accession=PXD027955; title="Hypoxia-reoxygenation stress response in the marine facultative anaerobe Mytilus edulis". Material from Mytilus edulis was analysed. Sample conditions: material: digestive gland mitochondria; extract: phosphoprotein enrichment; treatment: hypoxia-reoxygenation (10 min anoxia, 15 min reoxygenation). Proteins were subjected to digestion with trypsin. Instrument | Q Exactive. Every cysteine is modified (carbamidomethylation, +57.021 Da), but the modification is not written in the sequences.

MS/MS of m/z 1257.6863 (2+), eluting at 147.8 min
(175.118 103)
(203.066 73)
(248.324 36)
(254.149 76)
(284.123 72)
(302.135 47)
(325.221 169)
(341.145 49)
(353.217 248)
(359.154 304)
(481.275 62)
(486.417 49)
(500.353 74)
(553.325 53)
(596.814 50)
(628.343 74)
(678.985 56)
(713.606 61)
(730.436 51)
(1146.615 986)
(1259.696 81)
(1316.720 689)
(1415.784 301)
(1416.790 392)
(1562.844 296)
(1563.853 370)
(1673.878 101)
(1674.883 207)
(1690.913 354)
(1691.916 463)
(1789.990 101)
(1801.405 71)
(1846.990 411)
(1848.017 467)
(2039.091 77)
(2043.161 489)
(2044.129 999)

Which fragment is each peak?
  175.118 y1
  203.066 b2
  254.149 internal PVG
  284.123 b3-H2O
  302.135 b3
  341.145 b4-H2O
  353.217 internal PVGV
  359.154 b4
  481.275 internal PVGVQ
  500.353 y4
  628.343 internal PVGVQF
  1146.615 y9
  1259.696 y10
  1316.720 y11
  1415.784 y12
  1416.790 y12 iso1
  1562.844 y13
  1563.853 y13 iso1
  1673.878 y14-NH3
  1690.913 y14
  1691.916 y14 iso1
  1789.990 y15
  1846.990 y16

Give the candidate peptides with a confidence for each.
1. DSVGLPVGVQFVGLPYQEELVLR	99%

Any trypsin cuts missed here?
There are none.

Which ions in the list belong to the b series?
b2, b3 and b4.

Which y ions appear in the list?
y1, y4, y9, y10, y11, y12, y13, y14, y15 and y16.